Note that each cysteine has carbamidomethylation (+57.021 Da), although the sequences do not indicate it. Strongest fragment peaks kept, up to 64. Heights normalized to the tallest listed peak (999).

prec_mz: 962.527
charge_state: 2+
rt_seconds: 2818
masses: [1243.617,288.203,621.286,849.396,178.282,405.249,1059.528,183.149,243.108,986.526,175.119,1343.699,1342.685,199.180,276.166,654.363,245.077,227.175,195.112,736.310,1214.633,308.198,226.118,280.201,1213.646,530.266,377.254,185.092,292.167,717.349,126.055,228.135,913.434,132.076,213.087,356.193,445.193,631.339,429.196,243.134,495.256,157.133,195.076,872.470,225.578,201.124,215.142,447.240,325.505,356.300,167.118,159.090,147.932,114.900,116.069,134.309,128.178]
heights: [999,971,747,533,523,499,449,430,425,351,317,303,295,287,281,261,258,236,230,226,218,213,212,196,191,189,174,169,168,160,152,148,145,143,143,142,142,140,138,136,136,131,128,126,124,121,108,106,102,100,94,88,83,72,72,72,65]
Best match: LINQIENLNIQVEDIR, probability 99%
Mods: none
Calculated mass: 1923.0425 Da
Share of listed intensity explained: 25%
Bond coverage: 8 of 15
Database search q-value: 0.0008
Protein: Lysyl oxidase homolog 2 (LOXL2, Q9Y4K0)
Location: 172-187
Taxon: Homo sapiens
Specificity: one end was not made by the enzyme
Order not shown by the fragments: N3-I5, N7-L8, I10-Q11, V12-D14
Fragment matches: 175.12 y1, 288.20 y2, 631.34 y5, 872.47 y7, 986.53 y8, 1213.65 y10, 1342.69 y11, 227.18 b2, 199.18 a2, 356.19 int(INQ), 1343.70 y11 13C

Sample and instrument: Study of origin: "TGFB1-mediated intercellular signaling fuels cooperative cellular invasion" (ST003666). This sample is of Homo sapiens origin. Sample conditions: material: conditioned medium; strain: leader subpopulation. Proteins were subjected to digestion with trypsin. Fragmentation: HCD; instrument: Thermo Orbitrap Fusion Lumos Tribrid.